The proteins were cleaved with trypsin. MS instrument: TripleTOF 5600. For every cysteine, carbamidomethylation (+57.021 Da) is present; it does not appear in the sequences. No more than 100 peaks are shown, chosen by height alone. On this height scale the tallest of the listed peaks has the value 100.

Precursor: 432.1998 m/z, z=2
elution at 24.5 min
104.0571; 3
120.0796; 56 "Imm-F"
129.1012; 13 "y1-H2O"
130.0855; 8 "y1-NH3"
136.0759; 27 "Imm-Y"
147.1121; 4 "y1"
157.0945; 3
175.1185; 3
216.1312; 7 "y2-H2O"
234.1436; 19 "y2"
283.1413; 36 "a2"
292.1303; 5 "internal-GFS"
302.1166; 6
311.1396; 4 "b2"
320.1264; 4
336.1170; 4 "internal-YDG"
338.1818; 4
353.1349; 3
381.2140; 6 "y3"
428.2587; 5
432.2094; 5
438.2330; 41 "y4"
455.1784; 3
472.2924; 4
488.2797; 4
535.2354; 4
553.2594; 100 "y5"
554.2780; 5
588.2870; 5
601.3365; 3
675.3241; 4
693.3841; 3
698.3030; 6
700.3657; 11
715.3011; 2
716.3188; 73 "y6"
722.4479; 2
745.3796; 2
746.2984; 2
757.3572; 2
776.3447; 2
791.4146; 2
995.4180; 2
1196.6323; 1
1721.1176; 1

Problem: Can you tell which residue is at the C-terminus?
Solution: Lysine, written K.

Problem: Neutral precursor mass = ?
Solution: 862.385 Da, obtained as 2 × (m/z − 1.00728).

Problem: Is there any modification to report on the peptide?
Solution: No.

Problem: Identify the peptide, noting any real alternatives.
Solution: FYDGFSK (confidence 99%)